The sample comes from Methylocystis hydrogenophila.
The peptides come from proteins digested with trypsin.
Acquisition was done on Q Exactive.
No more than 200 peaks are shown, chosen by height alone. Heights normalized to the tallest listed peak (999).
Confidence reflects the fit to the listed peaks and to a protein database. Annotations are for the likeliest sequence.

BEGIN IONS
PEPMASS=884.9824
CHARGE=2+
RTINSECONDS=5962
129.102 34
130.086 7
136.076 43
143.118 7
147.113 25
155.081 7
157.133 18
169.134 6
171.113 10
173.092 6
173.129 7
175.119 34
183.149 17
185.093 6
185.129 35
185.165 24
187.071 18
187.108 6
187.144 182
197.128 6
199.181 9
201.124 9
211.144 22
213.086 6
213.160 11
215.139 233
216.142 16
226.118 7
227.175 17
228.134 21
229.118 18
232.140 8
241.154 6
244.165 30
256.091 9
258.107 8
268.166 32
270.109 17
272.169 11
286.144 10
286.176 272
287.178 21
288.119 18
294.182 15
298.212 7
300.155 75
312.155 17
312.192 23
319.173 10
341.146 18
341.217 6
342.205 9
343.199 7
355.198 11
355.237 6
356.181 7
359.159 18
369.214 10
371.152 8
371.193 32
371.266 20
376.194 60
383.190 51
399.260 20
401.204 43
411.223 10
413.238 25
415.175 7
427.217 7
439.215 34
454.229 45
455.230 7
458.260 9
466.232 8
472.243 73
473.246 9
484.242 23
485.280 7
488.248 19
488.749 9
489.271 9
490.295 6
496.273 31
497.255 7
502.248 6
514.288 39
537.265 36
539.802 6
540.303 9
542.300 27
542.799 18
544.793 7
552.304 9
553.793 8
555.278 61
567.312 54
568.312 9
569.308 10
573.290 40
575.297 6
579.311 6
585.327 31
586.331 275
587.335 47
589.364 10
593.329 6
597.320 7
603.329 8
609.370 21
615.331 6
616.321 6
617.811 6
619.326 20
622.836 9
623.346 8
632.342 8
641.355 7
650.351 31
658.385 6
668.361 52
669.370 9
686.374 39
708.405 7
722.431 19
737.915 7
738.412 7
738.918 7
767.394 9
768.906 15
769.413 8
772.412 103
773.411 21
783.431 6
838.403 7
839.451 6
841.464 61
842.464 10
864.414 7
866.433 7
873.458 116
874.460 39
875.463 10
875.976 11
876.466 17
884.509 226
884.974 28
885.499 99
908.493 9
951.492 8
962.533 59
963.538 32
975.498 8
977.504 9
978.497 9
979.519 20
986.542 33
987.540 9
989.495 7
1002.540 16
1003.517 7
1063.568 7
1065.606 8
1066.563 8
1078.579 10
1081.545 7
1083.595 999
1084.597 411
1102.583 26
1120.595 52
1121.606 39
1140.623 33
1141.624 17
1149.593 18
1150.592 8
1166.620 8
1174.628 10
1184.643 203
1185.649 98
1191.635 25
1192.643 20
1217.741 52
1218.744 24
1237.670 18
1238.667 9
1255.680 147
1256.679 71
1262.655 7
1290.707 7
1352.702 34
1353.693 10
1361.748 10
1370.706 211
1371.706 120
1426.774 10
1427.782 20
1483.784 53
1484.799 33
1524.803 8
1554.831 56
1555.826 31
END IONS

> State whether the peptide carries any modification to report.
Nope.

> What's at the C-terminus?
Arginine, symbol R.

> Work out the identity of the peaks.
y1: 175.119
y2: 232.140
y3: 319.173
y4: 376.194
y6: 586.331
y7: 772.412
y8: 873.458
y9: 986.542
y10: 1083.595
y10(2+): 542.300
y11: 1184.643
y12: 1255.680
y13: 1370.706
y14: 1483.784
y15: 1554.831
b2: 215.139
b3: 286.176
b4: 399.260
b5: 514.288
b6: 585.327
b7: 686.374
b8: 783.431
y6-NH3: 569.308
y10-NH3: 1066.563
y12-H2O: 1237.670
y13-H2O: 1352.702
y15-H2O(2+): 768.906
b2-H2O: 197.128
b3-H2O: 268.166
b5-H2O: 496.273
b6-H2O: 567.312
b7-H2O: 668.361
a2: 187.144
a4: 371.266
precursor-H2O(2+): 875.976
precursor-NH3(2+): 876.466
IG-CO internal: 143.118
AT-H2O internal: 155.081
LA-CO internal: 157.133
IG internal: 171.113
AT internal: 173.092
PI-CO internal: 183.149
LA internal: 185.129
DA internal: 187.071
LD-CO internal: 201.124
PI internal: 211.144
LD internal: 229.118
DAT-H2O internal: 270.109
DAT internal: 288.119
TPI-H2O internal: 294.182
LAL internal: 298.212
ALD internal: 300.155
TPI internal: 312.192
PIGS internal: 355.198
ALDA internal: 371.193
LDAT internal: 401.204
LALD internal: 413.238
PITWPI internal: 708.405
b2 iso1: 216.142
b3 iso1: 287.178
y10(2+) iso1: 542.799
b6-H2O iso1: 568.312
y6 iso1: 587.335
b7-H2O iso1: 669.370
y15-H2O(2+) iso1: 769.413
y7 iso1: 773.411
y8 iso1: 874.460
y8 iso2: 875.463
y9 iso1: 987.540
y10 iso1: 1084.597
y11 iso1: 1185.649
y12-H2O iso1: 1238.667
y12 iso1: 1256.679
y13 iso1: 1371.706
y14 iso1: 1484.799
y15 iso1: 1555.826

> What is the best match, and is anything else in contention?
TLALDATPITWPIGSGR
Estimated probability: 99%
Other candidates: none found